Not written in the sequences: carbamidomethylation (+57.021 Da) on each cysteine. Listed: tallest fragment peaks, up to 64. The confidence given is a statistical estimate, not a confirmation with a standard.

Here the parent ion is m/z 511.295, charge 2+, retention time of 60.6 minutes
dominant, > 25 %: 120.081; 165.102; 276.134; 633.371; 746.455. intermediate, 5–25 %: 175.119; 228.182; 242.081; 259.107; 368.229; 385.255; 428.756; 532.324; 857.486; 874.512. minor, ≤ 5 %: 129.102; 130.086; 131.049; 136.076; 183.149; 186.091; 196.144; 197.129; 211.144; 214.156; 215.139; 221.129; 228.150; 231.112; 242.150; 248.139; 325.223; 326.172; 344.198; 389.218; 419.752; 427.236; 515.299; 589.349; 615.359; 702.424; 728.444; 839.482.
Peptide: FQLTFPLR, probability 99%
PTMs: none | Calculated mass: 1020.5757 Da | Explained intensity: 82% | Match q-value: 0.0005 | From protein: Neuronal pentraxin-1 (NPTX1, Q15818) | Residues: 228-235 | Residues whose order the peaks leave open: P6-L7
Fragment annotation: 120.081 is imm. F; 175.119 is y1; 183.149 is internal-PL-CO; 197.129 is internal-LT-H2O; 211.144 is internal-PL; 214.156 is internal-QL-CO; 215.139 is internal-LT; 242.150 is internal-QL; 248.139 is a2; 259.107 is b2-NH3; 276.134 is b2; 368.229 is y3-NH3; 385.255 is y3; 389.218 is b3; 428.756 is y7-H2O^2+; 515.299 is y4-NH3; 532.324 is y4; 615.359 is y5-H2O; 633.371 is y5; 728.444 is y6-H2O; 746.455 is y6; 857.486 is y7-NH3; 874.512 is y7

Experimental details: The biological material was derived from Homo sapiens. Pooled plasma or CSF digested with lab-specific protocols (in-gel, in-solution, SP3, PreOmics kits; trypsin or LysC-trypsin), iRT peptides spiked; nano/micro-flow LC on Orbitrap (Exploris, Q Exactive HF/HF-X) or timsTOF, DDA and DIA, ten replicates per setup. The proteins had been digested by trypsin. Fragmented using HCD.